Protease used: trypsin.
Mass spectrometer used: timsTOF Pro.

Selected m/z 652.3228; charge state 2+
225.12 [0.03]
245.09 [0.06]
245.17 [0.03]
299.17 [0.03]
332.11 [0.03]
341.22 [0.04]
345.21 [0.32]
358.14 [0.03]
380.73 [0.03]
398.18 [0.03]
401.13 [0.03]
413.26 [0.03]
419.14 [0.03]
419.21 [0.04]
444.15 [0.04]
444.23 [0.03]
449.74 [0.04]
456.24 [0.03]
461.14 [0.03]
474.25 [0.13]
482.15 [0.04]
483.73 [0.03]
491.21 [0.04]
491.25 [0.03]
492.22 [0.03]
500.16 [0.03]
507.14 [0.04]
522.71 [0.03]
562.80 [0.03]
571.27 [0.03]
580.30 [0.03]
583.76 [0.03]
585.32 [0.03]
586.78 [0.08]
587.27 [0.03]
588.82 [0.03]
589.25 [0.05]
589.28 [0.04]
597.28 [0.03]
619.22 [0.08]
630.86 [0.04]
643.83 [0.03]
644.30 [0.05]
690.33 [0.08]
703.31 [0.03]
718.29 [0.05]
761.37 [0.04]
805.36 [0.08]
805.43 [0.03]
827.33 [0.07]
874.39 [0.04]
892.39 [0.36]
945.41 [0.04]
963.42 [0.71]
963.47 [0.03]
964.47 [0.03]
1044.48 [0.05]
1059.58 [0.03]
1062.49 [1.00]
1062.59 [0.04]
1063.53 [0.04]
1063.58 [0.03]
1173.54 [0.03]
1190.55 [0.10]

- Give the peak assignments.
  y3 +PTK = 345.21; y4 +E = 474.25; y5 +D = 589.28; y6 +T = 690.33; y7 +D = 805.36; y8 +S = 892.39; y9 +A = 963.42; y10 +V = 1062.49; y11 +Q = 1190.55; b3 +IQV = 341.22; y4-H2O = 456.24; y5-H2O = 571.27; y8-H2O = 874.39; y9-H2O = 945.41; y10-H2O = 1044.48; y11-NH3 = 1173.54; y11-H2O²⁺ = 586.78; y11-NH3²⁺ = 587.27; b2-NH3 = 225.12; b6-NH3 = 597.28; int(DTD) = 332.11; int(SDTD) = 419.14

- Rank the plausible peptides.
  1. IQVASDTDEPTK | confident, 99%

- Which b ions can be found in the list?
  b3.

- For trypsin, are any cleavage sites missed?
  No missed sites.

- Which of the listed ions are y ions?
  y3, y4, y5, y6, y7, y8, y9, y10 and y11.